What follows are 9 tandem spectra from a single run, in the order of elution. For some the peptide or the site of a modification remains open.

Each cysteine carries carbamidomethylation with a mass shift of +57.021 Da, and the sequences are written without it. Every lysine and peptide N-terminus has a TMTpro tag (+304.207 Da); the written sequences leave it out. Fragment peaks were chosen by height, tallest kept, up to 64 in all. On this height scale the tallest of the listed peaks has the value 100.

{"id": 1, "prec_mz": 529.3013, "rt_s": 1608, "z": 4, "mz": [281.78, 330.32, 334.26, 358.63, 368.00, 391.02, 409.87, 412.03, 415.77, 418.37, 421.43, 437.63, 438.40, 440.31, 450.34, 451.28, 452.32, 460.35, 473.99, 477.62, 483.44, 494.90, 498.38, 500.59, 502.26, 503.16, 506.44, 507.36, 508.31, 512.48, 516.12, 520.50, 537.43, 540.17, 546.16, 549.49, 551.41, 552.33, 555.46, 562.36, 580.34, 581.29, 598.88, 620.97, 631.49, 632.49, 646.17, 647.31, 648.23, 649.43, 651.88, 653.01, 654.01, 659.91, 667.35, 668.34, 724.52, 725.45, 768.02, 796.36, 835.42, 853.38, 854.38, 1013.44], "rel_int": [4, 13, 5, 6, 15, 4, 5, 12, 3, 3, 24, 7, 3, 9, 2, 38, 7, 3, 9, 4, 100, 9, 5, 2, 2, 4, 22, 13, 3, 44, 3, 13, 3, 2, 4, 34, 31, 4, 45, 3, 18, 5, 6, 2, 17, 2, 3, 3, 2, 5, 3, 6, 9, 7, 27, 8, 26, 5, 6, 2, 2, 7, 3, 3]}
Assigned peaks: y_1 +K = 451.28 | y_2 +E = 580.34 | y_3 +S = 667.35 | y_4 +E = 796.36 | y_5 +G = 853.38 | y_6 +C = 1013.44 | y_8^2 +NL = 620.97 | b_3^2 +KHN = 494.90 | b_4^2 +L = 551.41 | b_5^2 +C = 631.49 | b_5^3 = 421.43 | b_6^2 +G = 659.91 | b_6^3 = 440.31 | b_7^2 +E = 724.52 | b_7^3 = 483.44 | b_8^2 +S = 768.02 | b_8^3 = 512.48 | b_9^3 +E = 555.46 | y_2-H2O = 562.36 | y_3-H2O = 649.43 | y_1 isotope = 452.32 | y_2 isotope = 581.29 | y_3 isotope = 668.34 | y_5 isotope = 854.38
Candidate sequences:
1. KHNLCGESEK (0.99)

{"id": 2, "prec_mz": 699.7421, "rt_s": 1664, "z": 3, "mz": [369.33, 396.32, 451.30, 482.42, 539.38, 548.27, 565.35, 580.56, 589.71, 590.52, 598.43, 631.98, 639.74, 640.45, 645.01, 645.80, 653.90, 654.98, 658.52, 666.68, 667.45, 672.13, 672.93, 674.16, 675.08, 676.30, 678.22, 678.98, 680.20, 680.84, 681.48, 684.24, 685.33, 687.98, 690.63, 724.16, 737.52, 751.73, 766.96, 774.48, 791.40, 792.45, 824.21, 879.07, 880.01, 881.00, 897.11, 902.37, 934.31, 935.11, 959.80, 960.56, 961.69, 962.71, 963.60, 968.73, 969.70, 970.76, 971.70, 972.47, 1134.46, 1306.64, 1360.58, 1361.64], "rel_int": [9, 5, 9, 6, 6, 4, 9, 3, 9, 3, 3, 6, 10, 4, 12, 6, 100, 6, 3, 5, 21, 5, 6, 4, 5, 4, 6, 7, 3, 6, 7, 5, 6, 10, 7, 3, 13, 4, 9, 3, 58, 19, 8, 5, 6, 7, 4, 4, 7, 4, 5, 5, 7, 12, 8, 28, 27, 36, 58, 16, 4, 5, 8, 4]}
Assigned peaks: y_1 +K = 451.30 | y_2 +N = 565.35 | y_4 +PE = 791.40 | y_4^2 = 396.32 | y_9 = 1360.58 | y_9^2 = 680.84 | b_1 +K = 737.52 | b_1^2 = 369.33 | b_3^2 +PE = 482.42 | b_4^2 +N = 539.38 | b_5^2 +T = 589.71 | b_6^2 +Q = 653.90 | b_8^2 +PE = 766.96 | b_9^2 +N = 824.21 | y_4-NH3 = 774.48 | b_6-H2O^2 = 645.01 | y_4 isotope = 792.45 | y_9 isotope = 1361.64
Candidate sequences:
1. KPENTQPENK (0.99)

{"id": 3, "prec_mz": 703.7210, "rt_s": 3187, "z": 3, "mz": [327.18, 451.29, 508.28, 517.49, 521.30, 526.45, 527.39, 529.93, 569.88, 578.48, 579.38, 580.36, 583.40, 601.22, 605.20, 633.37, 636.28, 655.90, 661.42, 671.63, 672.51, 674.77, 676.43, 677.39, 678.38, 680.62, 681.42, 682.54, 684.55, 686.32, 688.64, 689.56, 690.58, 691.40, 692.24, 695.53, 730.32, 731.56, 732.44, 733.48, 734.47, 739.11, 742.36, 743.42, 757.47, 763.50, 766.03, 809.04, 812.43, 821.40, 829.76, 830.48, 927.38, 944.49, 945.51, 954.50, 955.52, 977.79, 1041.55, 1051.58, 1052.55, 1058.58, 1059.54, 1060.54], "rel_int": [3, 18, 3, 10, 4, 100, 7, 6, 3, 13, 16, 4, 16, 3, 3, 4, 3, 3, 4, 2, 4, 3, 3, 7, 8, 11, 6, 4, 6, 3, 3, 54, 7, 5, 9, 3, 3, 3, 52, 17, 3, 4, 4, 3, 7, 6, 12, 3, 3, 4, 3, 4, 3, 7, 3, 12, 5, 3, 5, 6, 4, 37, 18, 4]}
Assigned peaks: y_1 +K = 451.29 | y_2 +Q = 579.38 | y_3 +Y = 742.36 | y_5 +PD = 954.50 | y_6 +P = 1051.58 | y_6^2 = 526.45 | y_7^2 +N = 583.40 | y_9^2 +PD = 689.56 | b_3 +LSQ = 633.37 | b_4 +V = 732.44 | b_6 +PD = 944.49 | b_7 +N = 1058.58 | b_8^2 +P = 578.48 | b_11^2 +PDY = 766.03 | y_6-H2O^2 = 517.49 | y_9-H2O^2 = 680.62 | b_5-NH3 = 812.43 | y_2 isotope = 580.36 | b_4 isotope = 733.48 | b_6 isotope = 945.51 | y_5 isotope = 955.52 | y_6 isotope = 1052.55 | b_7 isotope = 1059.54
Candidate sequences:
1. LSQVPDNPPDYQK (0.99)

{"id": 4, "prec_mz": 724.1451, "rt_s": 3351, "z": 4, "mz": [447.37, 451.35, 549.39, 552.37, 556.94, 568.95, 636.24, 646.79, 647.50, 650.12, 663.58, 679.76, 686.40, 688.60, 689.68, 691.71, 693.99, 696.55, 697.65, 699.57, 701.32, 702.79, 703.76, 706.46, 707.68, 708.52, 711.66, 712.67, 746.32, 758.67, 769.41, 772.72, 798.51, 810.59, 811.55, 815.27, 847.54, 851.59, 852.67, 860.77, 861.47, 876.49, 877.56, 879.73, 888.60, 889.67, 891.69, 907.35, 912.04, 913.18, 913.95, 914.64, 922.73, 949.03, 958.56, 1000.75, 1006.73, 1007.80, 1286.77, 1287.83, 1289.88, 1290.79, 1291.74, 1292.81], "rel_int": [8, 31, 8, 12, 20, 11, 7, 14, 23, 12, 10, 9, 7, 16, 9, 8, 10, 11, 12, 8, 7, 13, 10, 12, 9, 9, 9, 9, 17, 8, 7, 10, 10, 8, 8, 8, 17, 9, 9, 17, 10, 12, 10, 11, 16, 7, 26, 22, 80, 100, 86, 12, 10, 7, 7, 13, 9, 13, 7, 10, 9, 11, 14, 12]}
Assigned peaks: y_3 +VKR = 706.46 | y_7^2 = 568.95 | y_11^2 = 798.51 | y_13^2 +SV = 891.69 | y_14^2 +D = 949.03 | b_4^2 = 556.94 | b_6^2 +SV = 650.12 | b_8^2 +GC = 758.67 | b_9^2 +L = 815.27 | b_10^2 +E = 879.73 | b_2-NH3 = 851.59
Candidate sequences:
1. KMEDSVGCLETAEEVKR (0.90)

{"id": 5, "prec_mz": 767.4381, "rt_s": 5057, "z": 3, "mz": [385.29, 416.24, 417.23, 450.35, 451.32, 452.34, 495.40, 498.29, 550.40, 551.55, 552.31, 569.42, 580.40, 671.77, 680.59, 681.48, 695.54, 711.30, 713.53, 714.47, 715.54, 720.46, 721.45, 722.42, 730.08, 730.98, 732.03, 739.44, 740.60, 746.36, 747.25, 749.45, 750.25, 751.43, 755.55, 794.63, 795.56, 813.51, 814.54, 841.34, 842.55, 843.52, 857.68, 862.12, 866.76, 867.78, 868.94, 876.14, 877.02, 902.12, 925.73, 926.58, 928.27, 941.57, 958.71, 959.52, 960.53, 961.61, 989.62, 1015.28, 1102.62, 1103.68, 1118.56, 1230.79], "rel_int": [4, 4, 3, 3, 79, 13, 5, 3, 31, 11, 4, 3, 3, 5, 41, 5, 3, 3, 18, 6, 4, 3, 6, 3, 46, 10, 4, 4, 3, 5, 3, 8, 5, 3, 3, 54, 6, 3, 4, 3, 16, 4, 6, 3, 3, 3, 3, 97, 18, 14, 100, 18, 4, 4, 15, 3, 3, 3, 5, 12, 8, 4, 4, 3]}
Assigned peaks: y_1 +K = 451.32 | y_2 +V = 550.40 | y_3 +Y = 713.53 | y_4 +E = 842.55 | y_5 +V = 941.57 | b_8 = 989.62 | b_8^2 = 495.40 | b_9 +I = 1102.62 | b_10 +Q = 1230.79 | b_11^2 +E = 680.59 | b_12^2 +V = 730.08 | b_13^2 +E = 794.63 | b_14^2 +Y = 876.14 | b_15^2 +V = 925.73 | y_1 isotope = 452.34 | y_2 isotope = 551.55 | y_3 isotope = 714.47 | y_4 isotope = 843.52 | b_9 isotope = 1103.68
Candidate sequences:
1. AGAASLDVIQEVEYVK (0.99)

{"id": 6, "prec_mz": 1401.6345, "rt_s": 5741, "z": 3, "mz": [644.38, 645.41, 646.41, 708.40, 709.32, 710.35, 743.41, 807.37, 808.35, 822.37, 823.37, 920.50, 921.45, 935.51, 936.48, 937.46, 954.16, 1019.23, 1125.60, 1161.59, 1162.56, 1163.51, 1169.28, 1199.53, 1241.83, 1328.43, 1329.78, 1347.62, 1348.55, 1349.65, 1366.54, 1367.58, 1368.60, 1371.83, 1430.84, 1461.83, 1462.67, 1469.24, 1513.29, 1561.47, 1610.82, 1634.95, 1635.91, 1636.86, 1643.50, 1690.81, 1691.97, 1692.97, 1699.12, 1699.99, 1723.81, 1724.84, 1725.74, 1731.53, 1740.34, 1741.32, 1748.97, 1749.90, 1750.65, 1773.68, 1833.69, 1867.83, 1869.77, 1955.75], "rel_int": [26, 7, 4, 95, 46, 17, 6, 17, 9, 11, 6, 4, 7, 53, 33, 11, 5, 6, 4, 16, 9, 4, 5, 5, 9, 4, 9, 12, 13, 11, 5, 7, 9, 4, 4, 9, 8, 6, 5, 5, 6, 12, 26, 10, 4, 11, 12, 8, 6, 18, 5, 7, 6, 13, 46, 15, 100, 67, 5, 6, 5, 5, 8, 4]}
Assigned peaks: y_6 = 708.40 | y_7 +V = 807.37 | y_8 +L = 920.50 | y_15 = 1690.81 | y_17^2 +SE = 954.16 | y_25^2 = 1371.83 | y_29^2 = 1634.95 | y_33^2 = 1869.77 | b_4 = 822.37 | b_5 +L = 935.51 | b_7 +PE = 1161.59 | b_8 +W = 1347.62 | b_9 +N = 1461.83 | b_11 +FD = 1723.81 | b_13 +GS = 1867.83 | y_6 isotope = 709.32 | y_7 isotope = 808.35 | b_4 isotope = 823.37 | b_5 isotope = 936.48 | b_7 isotope = 1162.56 | b_9 isotope = 1462.67 | y_15 isotope = 1691.97
Candidate sequences:
1. CVEELPEWNFDGSSTLQSEGSNSDM[+15.9949]YLVPAAM[+15.9949]FR (0.90)

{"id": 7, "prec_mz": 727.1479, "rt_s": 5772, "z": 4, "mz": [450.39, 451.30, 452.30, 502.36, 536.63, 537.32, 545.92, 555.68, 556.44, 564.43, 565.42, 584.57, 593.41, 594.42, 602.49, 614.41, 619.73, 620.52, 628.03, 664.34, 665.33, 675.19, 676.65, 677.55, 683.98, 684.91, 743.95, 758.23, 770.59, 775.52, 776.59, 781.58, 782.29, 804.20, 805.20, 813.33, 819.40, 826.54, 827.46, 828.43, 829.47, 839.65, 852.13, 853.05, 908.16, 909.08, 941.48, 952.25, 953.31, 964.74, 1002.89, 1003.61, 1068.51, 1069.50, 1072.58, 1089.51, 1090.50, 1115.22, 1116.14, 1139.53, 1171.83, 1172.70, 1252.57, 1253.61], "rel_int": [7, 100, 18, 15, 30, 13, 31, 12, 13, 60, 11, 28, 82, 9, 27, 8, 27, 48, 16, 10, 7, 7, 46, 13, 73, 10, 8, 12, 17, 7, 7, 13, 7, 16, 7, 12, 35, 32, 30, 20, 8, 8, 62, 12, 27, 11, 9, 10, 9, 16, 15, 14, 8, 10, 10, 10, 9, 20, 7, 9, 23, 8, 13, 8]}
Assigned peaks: y_1 +K = 451.30 | y_2 +I = 564.43 | y_8^2 = 628.03 | y_11^2 +ADV = 770.59 | y_12^2 +Y = 852.13 | y_14^2 +SL = 952.25 | b_6 = 1003.61 | b_9^2 +SLY = 683.98 | b_12^2 +ADV = 826.54 | b_13^2 +Y = 908.16 | b_14^2 +L = 964.74 | b_17^2 +EDG = 1115.22 | b_18^2 +L = 1171.83 | b_7-H2O = 1072.58 | y_1 isotope = 452.30 | y_2 isotope = 565.42
Candidate sequences:
1. IINDDQSLYADVYLEDGLIK (0.90)

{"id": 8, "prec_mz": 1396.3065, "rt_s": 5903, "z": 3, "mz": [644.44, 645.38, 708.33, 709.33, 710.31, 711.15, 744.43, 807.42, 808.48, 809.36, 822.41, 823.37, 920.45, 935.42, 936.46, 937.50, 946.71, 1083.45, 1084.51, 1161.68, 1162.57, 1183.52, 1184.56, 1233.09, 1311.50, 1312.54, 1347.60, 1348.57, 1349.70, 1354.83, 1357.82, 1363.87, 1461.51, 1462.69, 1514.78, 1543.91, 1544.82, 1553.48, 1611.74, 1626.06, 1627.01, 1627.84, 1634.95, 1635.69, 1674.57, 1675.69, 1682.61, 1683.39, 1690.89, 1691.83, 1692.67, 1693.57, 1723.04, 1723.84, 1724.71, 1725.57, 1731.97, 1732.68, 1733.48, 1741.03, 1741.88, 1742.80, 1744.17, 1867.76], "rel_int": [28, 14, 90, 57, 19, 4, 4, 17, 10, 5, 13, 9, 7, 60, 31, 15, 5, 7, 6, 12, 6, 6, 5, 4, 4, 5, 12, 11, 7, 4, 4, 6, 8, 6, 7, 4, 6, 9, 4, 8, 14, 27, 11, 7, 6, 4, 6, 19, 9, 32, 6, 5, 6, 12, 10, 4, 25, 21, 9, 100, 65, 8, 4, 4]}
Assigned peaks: y_6 = 708.33 | y_7 +V = 807.42 | y_8 +L = 920.45 | y_9 +Y = 1083.45 | y_25^2 = 1363.87 | y_29^2 = 1627.01 | y_30^2 +L = 1683.39 | b_4 = 822.41 | b_5 +L = 935.42 | b_7 +PE = 1161.68 | b_8 +W = 1347.60 | b_11 +NFD = 1723.84 | b_13 +GS = 1867.76 | b_27^2 = 1690.89 | y_11-NH3 = 1312.54 | b_18-H2O^2 = 1183.52 | y_7 isotope = 808.48 | b_5 isotope = 936.46 | y_9 isotope = 1084.51 | b_7 isotope = 1162.57 | b_8 isotope = 1348.57 | b_11 isotope = 1724.71
Candidate sequences:
1. CVEELPEWNFDGSSTLQSEGSNSDMYLVPAAM[+15.9949]FR (0.90)

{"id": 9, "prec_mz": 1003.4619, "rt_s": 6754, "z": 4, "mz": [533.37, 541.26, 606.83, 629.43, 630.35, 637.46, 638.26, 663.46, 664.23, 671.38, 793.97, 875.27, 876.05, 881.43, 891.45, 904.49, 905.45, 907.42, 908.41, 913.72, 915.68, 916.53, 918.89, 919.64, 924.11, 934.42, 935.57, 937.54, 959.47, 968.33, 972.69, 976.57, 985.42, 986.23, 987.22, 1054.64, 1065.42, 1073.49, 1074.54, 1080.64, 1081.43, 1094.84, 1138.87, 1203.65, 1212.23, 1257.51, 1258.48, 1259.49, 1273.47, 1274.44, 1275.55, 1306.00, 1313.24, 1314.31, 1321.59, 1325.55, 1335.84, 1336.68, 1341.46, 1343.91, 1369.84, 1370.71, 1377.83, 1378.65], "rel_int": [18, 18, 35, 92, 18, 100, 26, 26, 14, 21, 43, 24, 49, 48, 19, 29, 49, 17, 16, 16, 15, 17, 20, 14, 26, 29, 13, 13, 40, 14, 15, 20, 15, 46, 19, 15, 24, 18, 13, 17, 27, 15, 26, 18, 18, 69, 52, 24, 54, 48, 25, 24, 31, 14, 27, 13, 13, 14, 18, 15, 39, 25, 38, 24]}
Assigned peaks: y_8 = 907.42 | y_12 = 1273.47 | y_12^2 = 637.46 | y_24^2 = 1343.91 | b_7 = 934.42 | b_8 +M = 1065.42 | b_10 +FI = 1325.55 | b_21^2 = 1313.24 | b_22^2 +L = 1369.84 | b_7 isotope = 935.57 | y_12 isotope = 1274.44
Candidate sequences:
1. AAGDDEAMFIDENFCTALEYGLPPTAGWGM[+15.9949]GIDR (0.40)
2. AAGDDEAM[+15.9949]FIDENFCTALEYGLPPTAGWGMGIDR (0.20)
Too few site-determining ions to place the modification firmly.

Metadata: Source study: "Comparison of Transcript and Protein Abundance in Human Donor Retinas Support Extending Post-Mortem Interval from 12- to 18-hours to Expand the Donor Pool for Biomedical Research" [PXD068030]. Sampled organism(s): Homo sapiens. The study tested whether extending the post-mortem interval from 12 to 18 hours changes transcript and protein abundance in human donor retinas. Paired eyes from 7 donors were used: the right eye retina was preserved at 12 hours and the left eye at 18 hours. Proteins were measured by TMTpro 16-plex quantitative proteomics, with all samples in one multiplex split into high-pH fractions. Sample details: material: retina (macular punch inferior to fovea); mixed in multiplex: post-mortem interval 12 h and 18 h, 7 donors; fraction: high pH fraction 24% acetonitrile. Digestion: trypsin. MS/MS on Orbitrap Eclipse, fragmentation by CID. Fragment masses are of low resolution, good to about 0.5 m/z.